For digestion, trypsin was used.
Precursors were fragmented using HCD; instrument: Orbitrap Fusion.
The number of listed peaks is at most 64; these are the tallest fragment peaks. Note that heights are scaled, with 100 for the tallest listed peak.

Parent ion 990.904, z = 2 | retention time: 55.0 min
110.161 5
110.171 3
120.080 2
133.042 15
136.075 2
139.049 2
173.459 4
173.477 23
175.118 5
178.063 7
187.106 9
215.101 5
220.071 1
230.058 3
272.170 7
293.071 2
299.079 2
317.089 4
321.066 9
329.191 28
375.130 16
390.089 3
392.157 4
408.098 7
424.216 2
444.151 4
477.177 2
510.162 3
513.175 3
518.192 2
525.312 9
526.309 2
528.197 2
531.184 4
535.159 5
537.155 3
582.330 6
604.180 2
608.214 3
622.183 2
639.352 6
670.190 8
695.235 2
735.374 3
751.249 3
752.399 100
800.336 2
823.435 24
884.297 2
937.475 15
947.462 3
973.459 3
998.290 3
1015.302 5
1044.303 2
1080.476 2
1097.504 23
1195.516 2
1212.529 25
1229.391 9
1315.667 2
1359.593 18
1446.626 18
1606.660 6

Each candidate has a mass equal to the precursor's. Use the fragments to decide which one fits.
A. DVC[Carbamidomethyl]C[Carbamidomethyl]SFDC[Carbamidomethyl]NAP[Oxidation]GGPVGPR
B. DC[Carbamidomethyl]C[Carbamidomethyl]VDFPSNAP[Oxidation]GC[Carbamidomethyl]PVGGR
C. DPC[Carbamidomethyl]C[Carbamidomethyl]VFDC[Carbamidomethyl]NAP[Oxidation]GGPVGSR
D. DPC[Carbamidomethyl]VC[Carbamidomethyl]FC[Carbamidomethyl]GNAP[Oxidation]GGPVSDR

Option: A; peptide: DVC[Carbamidomethyl]C[Carbamidomethyl]SFDC[Carbamidomethyl]NAP[Oxidation]GGPVGPR.

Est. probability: 90%
Peak labels: [(120.08, "imm(F)"), (133.04, "imm(C(cam))"), (175.12, "y1+"), (187.11, "a2+"), (215.10, "b2+"), (272.17, "y2+"), (293.07, "C[Carbamidomethyl]C[Carbamidomethyl]-CO internal"), (321.07, "C[Carbamidomethyl]C[Carbamidomethyl] internal"), (329.19, "y3+"), (375.13, "b3+"), (390.09, "C[Carbamidomethyl]C[Carbamidomethyl]S-H2O internal"), (408.10, "C[Carbamidomethyl]C[Carbamidomethyl]S internal"), (424.22, "P[Oxidation]GGPV internal"), (510.16, "C[Carbamidomethyl]SFD internal"), (525.31, "y5+"), (535.16, "b4+"), (582.33, "y6+"), (604.18, "b5-H2O+"), (639.35, "y7+"), (735.37, "y8-NH3+"), (751.25, "b6-H2O+"), (752.40, "y8+"), (823.44, "y9+"), (937.48, "y10+"), (1044.30, "b8+"), (1080.48, "y11-NH3+"), (1097.50, "y11+"), (1195.52, "y12-NH3+"), (1212.53, "y12+"), (1229.39, "b10+"), (1359.59, "y13+"), (1446.63, "y14+"), (1606.66, "y15+")]